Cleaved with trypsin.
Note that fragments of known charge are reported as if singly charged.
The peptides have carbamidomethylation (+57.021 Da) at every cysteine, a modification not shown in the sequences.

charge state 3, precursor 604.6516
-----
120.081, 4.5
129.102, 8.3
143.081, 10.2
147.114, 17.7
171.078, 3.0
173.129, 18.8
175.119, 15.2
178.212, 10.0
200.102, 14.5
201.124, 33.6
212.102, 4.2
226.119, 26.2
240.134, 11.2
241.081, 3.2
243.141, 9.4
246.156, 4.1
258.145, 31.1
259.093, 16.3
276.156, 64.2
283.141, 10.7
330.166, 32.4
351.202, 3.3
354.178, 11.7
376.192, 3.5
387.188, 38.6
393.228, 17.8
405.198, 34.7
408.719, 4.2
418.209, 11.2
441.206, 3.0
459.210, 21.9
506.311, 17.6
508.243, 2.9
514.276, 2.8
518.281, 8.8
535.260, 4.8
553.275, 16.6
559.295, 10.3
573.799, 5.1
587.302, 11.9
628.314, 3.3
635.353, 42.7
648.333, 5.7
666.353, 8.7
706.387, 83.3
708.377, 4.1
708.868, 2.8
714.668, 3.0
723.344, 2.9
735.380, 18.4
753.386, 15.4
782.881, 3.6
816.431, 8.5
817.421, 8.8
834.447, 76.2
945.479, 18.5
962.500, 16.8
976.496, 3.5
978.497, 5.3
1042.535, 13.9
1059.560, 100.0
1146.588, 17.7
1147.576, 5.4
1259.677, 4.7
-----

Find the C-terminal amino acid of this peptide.
Arginine (R)

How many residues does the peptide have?
It has 19 residues.

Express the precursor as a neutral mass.
The m/z less the proton mass (1.00728), all multiplied by 3, is 1810.933 Da.

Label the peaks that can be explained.
- y(1), 175.119
- y(2), 246.156
- y(3), 393.228
- y(4), 506.311
- y(5), 635.353
- y(6), 706.387
- y(7), 834.447
- y(8), 962.500
- y(9), 1059.560
- y(10), 1146.588
- y(10)²⁺, 573.799
- y(11), 1259.677
- b(2), 143.081
- b(3), 200.102
- b(8), 553.275
- b(9), 666.353
- b(10), 753.386
- b(12), 978.497
- y(3)-NH3, 376.192
- y(7)-H2O, 816.431
- y(7)-NH3, 817.421
- y(7)-H2O²⁺, 408.719
- y(8)-NH3, 945.479
- y(9)-NH3, 1042.535
- b(8)-H2O, 535.260
- b(10)-H2O, 735.380
- int. LS-CO, 173.129
- int. LS, 201.124
- int. GGP, 212.102
- int. PQ, 226.119
- int. AGGP, 283.141
- int. PQQ, 354.178
- int. SPQQ, 441.206
- immonium F, 120.081

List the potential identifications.
AAGAGGPALSPQQAELFAR, almost certain

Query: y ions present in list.
y1, y2, y3, y4, y5, y6, y7, y8, y9, y10 and y11.

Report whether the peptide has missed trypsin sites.
No missed sites.

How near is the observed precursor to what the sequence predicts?
Calc. m/z 604.6515, error +0.2 ppm.

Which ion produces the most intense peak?
At m/z 1059.560 the ion is y(9), which denotes the last 9 residues (PQQAELFAR), charge 1+.